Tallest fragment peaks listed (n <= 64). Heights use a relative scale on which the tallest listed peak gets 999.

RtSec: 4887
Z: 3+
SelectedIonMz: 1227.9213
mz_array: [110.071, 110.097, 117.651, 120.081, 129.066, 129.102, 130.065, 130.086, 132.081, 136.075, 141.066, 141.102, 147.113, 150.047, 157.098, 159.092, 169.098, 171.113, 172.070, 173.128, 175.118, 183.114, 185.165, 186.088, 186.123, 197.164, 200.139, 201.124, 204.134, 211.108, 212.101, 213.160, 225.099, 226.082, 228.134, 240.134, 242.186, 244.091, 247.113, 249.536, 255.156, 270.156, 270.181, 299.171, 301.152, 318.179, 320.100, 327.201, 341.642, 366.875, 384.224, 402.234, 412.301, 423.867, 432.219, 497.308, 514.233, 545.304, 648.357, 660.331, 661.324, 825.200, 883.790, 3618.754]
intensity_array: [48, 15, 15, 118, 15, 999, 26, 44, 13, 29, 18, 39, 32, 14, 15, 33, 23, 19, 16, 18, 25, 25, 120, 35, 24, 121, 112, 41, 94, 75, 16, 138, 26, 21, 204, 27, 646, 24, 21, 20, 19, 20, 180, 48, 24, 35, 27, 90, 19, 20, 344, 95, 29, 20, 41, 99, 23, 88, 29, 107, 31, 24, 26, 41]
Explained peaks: a1 = 129.102 | a2 = 242.186 | b3 = 384.224 | internal IN = 228.134 | b2 = 270.181 | immonium F = 120.081 | internal IN-28 = 200.139 | y6 = 660.331 | b4 = 497.308 | y2 = 204.134 | y5 = 545.304 | internal NLA = 299.171 | immonium H = 110.071 | y1-17 = 130.086 | y4 = 432.219 | internal SI = 201.124 | y3 = 318.179 | internal AN = 186.088 | immonium W = 159.092 | y1 = 147.113 | immonium Y = 136.075 | internal HS = 225.099 | internal SI-18 = 183.114 | y2-18 = 186.123 | y3-17 = 301.152 | internal NE = 244.091 | internal NE-18 = 226.082 | internal SI-28 = 173.128 | internal NG = 172.070 | b1 = 157.098
Putative peptide: (cam)-VINLANEM(ox)FGYNGWAHSITQQNVDFVDLNNGK (very low)
Precursor neutral mass: 3680.742 Da

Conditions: Organism: Homo sapiens. Recorded for this sample: strain: HEK293T; material: cells; genotype: control shRNA; treatment: RAD52-FLAG bait; extract: anti-FLAG immunoprecipitation. Proteins were cut into peptides with trypsin. Acquisition: HCD on Q Exactive.